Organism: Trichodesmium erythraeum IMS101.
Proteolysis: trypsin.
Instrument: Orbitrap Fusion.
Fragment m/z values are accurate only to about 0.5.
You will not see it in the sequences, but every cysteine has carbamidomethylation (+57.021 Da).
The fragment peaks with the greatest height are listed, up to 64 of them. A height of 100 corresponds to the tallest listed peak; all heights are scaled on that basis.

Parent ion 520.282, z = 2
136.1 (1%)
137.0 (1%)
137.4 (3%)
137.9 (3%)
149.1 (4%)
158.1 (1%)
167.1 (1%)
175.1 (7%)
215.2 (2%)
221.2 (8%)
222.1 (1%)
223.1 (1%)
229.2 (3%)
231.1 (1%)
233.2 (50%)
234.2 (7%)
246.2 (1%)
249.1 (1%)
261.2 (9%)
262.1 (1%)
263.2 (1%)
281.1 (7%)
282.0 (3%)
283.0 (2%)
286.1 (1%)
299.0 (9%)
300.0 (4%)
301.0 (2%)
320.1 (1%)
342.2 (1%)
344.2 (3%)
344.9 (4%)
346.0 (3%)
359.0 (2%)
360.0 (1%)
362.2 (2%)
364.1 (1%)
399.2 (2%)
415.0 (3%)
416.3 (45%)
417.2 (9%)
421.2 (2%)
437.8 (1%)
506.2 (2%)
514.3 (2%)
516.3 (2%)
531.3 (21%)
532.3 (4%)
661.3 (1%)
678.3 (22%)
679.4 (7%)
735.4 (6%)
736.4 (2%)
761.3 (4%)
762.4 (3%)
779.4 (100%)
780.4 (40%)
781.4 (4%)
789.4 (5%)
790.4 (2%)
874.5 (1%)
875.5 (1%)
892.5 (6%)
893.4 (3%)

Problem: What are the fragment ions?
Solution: y(1) +R 175.1, y(4) +GLA 416.3, y(5) +D 531.3, y(6) +F 678.3, y(7) +T 779.4, y(8) +I 892.5, b(2) +FI 261.2, y(2)-NH3 229.2, y(7)-H2O 761.3, b(3)-H2O 344.2, a(2) 233.2, y(4) 13C 417.2, y(5) 13C 532.3, y(6) 13C 679.4, y(7) 13C 780.4, y(8) 13C 893.4

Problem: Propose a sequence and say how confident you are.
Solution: FITFDGLAR
Certainty: very high

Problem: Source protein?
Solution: UDP-glucose 4-epimerase (Tery_4630, Q10VX2), residues 212 to 220.

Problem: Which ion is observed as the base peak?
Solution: m/z: 779.4 | Ion: y(7) | Description: the last 7 residues (TFDGLAR), charge 1+

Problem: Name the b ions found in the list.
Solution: b2.